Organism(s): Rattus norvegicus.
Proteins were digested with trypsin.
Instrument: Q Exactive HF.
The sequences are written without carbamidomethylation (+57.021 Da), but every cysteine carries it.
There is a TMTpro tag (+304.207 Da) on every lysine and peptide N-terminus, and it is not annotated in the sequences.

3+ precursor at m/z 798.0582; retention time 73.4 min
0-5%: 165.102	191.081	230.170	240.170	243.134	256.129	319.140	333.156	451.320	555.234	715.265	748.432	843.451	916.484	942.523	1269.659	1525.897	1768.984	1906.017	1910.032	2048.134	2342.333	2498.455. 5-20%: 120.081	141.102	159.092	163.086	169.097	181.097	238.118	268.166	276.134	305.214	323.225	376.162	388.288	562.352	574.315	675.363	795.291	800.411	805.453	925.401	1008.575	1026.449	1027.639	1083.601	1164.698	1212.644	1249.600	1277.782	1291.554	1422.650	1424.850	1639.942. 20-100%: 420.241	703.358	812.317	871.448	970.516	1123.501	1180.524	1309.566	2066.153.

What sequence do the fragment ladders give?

Precursor m/z 798.0582, charge 3+, neutral mass 2391.153 Da.

We read the y series from the C-terminus, starting from water plus a proton (19.018):
y ion 555.234: +536.216 = an unresolved gap
y ion 715.265: +160.031 = C(+57.02)
y ion 812.317: +97.052 = P
y ion 925.401: +113.084 = L/I
y ion 1026.449: +101.048 = T
y ion 1123.501: +97.052 = P
y ion 1180.524: +57.023 = G
y ion 1309.566: +129.042 = E
y ion 1422.650: +113.084 = L/I
Delta (MH+ - last y): 969.51 = an unresolved gap

Start at 1.007 (a proton) and follow the b series from the N-terminus:
b1 420.241: +419.234 = D with the terminal +304.21
b3 574.315: +154.074 = perhaps G + P (order unknown)
b4 703.358: +129.043 = E
b5 800.411: +97.053 = P
b6 871.448: +71.037 = A
b7 970.516: +99.068 = V
b8 1083.601: +113.085 = L/I
b9 1212.644: +129.043 = E
b10 1269.659: +57.015 = G

The steps fix D[154.074 Da]EPAVLEGPTLPC[536.216 Da], where a mass stands for residues that they leave open. Mass does not tell L from I, so L stands for either.

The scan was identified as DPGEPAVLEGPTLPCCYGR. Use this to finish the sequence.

PG weighs 154.074, for the gap of 154.074.
C[Carbamidomethyl]YGR weighs 536.217, for the gap of 536.216.
The whole peptide comes to 2391.152 Da, against 2391.153 measured.

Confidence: 99%
Fragment assignments:
141.102 PA-28 internal
169.097 PA internal
238.118 GPT-18 internal
243.134 LE internal
256.129 GPT internal
268.166 PAV internal
305.214 tag ion
420.241 b1
555.234 y4
574.315 b3
675.363 a4
703.358 b4
715.265 y5
795.291 y6-17
800.411 b5
812.317 y6
843.451 a6
871.448 b6
925.401 y7
942.523 a7
970.516 b7
1026.449 y8
1083.601 b8
1123.501 y9
1180.524 y10
1212.644 b9
1269.659 b10
1291.554 y11-18
1309.566 y11
1422.650 y12